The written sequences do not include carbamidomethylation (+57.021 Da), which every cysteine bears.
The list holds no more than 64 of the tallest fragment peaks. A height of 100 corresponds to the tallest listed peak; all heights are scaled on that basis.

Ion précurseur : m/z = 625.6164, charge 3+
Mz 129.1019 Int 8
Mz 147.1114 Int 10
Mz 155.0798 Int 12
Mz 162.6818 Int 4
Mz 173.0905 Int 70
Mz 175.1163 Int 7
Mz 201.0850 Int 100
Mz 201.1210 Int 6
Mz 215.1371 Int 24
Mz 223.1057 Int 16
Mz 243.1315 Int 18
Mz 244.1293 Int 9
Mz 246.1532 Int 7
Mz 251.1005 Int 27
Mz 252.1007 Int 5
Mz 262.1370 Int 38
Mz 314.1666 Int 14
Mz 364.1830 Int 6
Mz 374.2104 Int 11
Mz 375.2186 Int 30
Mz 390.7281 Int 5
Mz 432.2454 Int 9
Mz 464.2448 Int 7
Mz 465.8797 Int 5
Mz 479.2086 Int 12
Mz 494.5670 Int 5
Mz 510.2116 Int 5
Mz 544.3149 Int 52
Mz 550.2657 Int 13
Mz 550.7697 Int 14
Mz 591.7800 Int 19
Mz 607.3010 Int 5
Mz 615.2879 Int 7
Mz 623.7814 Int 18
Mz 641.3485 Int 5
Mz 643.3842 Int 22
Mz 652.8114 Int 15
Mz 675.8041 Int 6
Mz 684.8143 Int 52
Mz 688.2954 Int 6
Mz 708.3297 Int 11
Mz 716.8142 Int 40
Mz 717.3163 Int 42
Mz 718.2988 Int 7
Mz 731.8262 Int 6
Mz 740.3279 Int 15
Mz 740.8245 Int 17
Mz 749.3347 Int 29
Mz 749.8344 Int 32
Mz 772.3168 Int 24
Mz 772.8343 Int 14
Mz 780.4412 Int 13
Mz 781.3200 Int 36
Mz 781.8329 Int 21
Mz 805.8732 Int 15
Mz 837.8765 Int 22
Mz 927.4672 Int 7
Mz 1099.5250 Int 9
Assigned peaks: a2 (173.0905), y1 (175.1163), b2 (201.0850), int EI-CO (215.1371), int EI (243.1315), y2 (246.1532), b3 (314.1666), y3 (374.2104), y7²⁺ (390.7281), y8-CH4SO²⁺ (432.2454), y8²⁺ (464.2448), y5 (544.3149), y10²⁺ (550.2657), y10²⁺ M+1 (550.7697), y11-CH4SO²⁺ (591.7800), y11²⁺ (623.7814), y6 (643.3842), y13-CH4SO²⁺ (684.8143), y12²⁺ (688.2954), y13²⁺ (716.8142), y13²⁺ M+1 (717.3163), y14-CH4SO²⁺ (749.3347), y14-CH4SO²⁺ M+1 (749.8344), y14-H2O²⁺ (772.3168), y7 (780.4412), y14²⁺ (781.3200), y15-CH4SO²⁺ (805.8732), y15²⁺ (837.8765), y8 (927.4672), y10 (1099.5250)
Candidate sequences:
#1 AEIEGEM[+15.9949]GDM[+15.9949]HVGLQAR: 0.99
Formula: C75H123N23O29S2
Matched intensity: 69%
Cleavages seen: 13 of 16
Observed mass: 1873.827 Da
Residues the ladder does not order: A1-E2, G8-D9, G13-L14

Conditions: Protein cleavage by trypsin. Instrument and fragmentation method: Orbitrap Exploris 480, HCD.